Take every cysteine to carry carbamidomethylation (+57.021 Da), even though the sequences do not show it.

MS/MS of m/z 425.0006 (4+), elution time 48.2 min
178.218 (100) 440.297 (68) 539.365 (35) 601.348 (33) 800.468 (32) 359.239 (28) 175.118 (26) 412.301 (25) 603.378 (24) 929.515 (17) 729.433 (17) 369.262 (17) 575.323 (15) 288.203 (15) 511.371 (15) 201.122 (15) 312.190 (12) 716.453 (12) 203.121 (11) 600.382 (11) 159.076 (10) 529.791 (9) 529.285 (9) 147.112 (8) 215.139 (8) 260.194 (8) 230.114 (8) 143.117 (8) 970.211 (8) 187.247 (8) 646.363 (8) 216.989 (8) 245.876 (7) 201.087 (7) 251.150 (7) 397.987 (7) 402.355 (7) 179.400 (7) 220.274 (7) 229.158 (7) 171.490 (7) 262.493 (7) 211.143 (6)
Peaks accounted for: y(1) +R 175.118; y(2) +L 288.203; y(3) +A 359.239; y(5) +QK(gg) 729.433; y(6) +A 800.468; y(7) +E 929.515; y(9) 2+ +GA 529.285; b(3) +RIV 369.262; b(4) +A 440.297; b(5) +V 539.365; a(4) 412.301; a(5) 511.371; internal-TGA 230.114; y(9) 2+ isotope 529.791
Hits:
1. RIVAVTGAEAQK(gg)ALR (confident)
Chemical formula: C72H129N25O22
Monoisotopic mass: 1695.9744 Da
Explained intensity: 46%
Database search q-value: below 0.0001
Protein match: Alanine--tRNA ligase, cytoplasmic (AARS1, P49588)
Taxon: Homo sapiens
Measured neutral mass: 1695.973 Da

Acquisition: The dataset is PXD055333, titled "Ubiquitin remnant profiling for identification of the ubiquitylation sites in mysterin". The sample was sourced from Homo sapiens. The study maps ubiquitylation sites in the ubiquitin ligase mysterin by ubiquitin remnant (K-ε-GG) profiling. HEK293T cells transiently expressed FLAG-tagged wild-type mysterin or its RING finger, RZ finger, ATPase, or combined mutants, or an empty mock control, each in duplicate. Peptides were produced with trypsin as the protease. Fragment spectra were generated by HCD and measured on Orbitrap Fusion Lumos.